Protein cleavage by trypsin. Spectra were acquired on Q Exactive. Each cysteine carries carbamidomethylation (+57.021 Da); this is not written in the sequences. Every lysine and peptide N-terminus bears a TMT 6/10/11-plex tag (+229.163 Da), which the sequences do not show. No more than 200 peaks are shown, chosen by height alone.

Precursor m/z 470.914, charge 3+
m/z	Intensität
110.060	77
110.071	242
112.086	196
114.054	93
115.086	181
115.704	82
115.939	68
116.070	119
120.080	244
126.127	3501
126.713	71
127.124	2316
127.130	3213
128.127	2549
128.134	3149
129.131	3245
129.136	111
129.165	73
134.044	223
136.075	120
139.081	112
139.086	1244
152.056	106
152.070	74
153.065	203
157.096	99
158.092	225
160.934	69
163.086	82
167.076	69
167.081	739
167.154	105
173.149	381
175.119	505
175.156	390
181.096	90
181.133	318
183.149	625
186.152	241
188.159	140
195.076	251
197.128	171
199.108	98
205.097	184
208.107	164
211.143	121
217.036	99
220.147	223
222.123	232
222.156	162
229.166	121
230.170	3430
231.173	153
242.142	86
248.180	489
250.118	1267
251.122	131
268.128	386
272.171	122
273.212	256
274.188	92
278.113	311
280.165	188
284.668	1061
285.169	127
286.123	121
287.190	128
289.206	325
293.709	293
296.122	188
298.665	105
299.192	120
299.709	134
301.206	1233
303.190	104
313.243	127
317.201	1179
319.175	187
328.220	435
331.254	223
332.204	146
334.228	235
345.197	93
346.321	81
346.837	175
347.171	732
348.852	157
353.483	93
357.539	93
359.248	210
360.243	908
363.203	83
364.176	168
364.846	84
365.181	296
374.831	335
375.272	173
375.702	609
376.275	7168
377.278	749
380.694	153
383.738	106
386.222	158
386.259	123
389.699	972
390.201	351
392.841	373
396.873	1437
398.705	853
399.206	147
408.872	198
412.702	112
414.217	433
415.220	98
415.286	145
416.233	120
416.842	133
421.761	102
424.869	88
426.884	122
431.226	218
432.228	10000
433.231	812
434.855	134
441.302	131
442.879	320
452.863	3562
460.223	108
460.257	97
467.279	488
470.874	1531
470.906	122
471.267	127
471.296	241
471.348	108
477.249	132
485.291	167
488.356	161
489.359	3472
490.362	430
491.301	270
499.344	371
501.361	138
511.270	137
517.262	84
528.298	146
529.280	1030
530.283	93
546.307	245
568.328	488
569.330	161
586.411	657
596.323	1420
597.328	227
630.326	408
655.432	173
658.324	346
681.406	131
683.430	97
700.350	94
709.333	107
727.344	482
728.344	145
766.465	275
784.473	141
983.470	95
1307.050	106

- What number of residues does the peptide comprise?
  8 residues.

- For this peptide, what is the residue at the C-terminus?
  Residue: lysine (K).

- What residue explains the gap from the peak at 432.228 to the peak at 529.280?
  The gap comes to 97.052. The residue that fits is proline (P), residue mass 97.053.

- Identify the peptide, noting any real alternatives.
  - SDPES[Phospho]PIK - 0.99

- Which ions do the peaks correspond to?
  tag reporter 126.127; tag reporter 127.124; tag reporter 127.130; tag reporter 128.127; tag reporter 128.134; tag reporter 129.131; tag reporter 129.136; int PI-CO 183.149; int PI 211.143; whole tag 230.170; whole tag 13C 231.173; a1 289.206; y3^2 293.709; b1 317.201; y4-H3PO4^2 328.220; y1-NH3 359.248; y1 376.275; y1 13C 377.278; b2-H2O 414.217; b2-H2O 13C 415.220; b2 432.228; b2 13C 433.231; y2-H2O 471.348; y2 489.359; y2 13C 490.362; b3-H2O 511.270; b3 529.280; b3 13C 530.283; y3 586.411; a4 630.326; y4-H3PO4 655.432; b4 658.324; b5-H3PO4 727.344; b5-H3PO4 13C 728.344; y5-H3PO4 784.473

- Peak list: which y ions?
  y1, y2 and y3.

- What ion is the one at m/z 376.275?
  At m/z 376.275: y1, corresponding to the last residue (K), charge 1+.

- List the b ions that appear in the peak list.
  b1, b2, b3 and b4.

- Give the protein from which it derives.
  EH domain-binding protein 1 (EHBP1, Q8NDI1), residues 747 to 754.